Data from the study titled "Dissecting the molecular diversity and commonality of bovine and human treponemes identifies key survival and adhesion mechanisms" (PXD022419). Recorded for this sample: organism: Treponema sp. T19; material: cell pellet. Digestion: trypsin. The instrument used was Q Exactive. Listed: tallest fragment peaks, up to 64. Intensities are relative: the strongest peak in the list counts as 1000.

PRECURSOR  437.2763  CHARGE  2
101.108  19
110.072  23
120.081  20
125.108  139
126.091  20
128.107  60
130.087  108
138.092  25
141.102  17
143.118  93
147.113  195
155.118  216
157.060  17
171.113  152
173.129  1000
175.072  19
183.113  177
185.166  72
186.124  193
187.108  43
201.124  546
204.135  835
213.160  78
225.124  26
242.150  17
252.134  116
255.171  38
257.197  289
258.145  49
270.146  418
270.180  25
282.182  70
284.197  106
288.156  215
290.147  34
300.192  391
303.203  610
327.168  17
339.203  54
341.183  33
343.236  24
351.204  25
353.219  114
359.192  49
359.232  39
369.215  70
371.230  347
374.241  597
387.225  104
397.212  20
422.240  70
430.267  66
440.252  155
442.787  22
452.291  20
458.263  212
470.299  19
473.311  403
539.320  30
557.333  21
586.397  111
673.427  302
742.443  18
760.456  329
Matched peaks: 147.11 -> y(1), 204.14 -> y(2), 303.20 -> y(3), 374.24 -> y(4), 473.31 -> y(5), 586.40 -> y(6), 673.43 -> y(7), 760.46 -> y(8), 201.12 -> b(2), 288.16 -> b(3), 130.09 -> y(1)-NH3, 186.12 -> y(2)-H2O, 187.11 -> y(2)-NH3, 742.44 -> y(8)-H2O, 183.11 -> b(2)-H2O, 270.15 -> b(3)-H2O, 173.13 -> a(2), 143.12 -> int. VA-CO, 157.06 -> int. SS-H2O, 171.11 -> int. VA, 175.07 -> int. SS, 185.17 -> int. LV-CO, 213.16 -> int. LV, 270.18 -> int. VAV, 282.18 -> int. SLV-H2O, 284.20 -> int. LVA, 300.19 -> int. SLV, 371.23 -> int. SLVA, 387.23 -> int. SSLV, 101.11 -> imm(K)
Leading candidate: LSSLVAVGK
How sure: confident, 99%
Other possibilities: -
Elemental formula: C39H72N10O12 | Monoisotopic mass: 872.5331 Da | Matched intensity: 78% | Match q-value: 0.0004 | Protein match: NADP-dependent alcohol dehydrogenase (HMPREF9195_02200, A0AA87TDY3) | Protein positions: 251-259 | Order not shown by the fragments: none